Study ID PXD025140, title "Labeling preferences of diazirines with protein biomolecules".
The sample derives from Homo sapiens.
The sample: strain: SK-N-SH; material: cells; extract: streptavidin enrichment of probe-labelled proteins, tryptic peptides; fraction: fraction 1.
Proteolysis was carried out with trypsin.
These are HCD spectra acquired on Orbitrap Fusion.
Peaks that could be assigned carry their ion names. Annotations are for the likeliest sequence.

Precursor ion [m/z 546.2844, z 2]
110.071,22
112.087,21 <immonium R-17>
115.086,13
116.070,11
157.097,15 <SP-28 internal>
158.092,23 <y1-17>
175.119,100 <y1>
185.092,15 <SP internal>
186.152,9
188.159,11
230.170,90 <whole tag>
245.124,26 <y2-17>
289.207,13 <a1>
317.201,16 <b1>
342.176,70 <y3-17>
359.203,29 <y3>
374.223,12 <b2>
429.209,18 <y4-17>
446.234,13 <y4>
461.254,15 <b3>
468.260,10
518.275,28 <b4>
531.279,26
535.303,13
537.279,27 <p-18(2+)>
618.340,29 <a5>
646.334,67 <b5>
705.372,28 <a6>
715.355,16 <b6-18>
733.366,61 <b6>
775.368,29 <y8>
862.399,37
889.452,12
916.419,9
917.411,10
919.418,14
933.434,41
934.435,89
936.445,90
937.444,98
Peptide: (tmt)-SGSGQSPSR 99%
Mods: a TMT 6/10/11-plex tag on the N-terminus; Formula: C40[13C]4H75N14[15N]O17; Calculated mass: 1090.5570 Da; Precursor error: -2.5 ppm; Matched intensity: 60%; Bond coverage: 7 of 8; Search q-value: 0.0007; Source protein: Hornerin (HRNR, Q86YZ3); Species: Homo sapiens; Neutral mass: 1090.554 Da; Peptide ends: one end was not made by the enzyme